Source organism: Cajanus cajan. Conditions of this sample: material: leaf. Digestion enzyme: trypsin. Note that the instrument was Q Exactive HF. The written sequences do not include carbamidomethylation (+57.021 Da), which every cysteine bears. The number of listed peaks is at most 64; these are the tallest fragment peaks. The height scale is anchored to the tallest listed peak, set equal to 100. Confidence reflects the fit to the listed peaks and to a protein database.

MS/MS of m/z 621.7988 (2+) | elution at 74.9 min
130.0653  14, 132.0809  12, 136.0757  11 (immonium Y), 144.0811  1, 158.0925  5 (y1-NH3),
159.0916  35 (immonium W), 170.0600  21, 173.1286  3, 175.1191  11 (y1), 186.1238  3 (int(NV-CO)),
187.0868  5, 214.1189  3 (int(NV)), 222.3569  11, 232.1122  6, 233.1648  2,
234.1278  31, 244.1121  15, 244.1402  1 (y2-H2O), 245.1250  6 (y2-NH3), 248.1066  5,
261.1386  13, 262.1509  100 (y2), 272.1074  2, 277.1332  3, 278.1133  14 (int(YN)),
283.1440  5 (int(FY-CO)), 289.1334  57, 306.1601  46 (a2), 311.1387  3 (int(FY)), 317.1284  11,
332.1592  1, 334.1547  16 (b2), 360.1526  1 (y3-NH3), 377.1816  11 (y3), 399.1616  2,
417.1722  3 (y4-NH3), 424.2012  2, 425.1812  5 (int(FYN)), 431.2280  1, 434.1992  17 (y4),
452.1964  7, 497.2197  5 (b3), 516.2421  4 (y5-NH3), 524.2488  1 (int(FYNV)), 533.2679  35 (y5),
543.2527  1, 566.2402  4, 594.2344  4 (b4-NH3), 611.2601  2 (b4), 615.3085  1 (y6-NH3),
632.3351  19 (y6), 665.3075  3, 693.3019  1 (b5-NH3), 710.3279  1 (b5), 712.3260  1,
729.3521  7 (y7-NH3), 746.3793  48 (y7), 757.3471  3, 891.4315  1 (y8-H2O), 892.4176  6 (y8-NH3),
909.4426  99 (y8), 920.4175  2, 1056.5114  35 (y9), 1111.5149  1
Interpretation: WFYNVVGDSR (99%)
PTMs: none; Elemental formula: C58H79N15O16; Calculated monoisotopic mass: 1241.5829 Da; Intensity explained: 70%; Species: Cajanus cajan; Precursor neutral mass: 1241.583 Da; Order taken from the database: none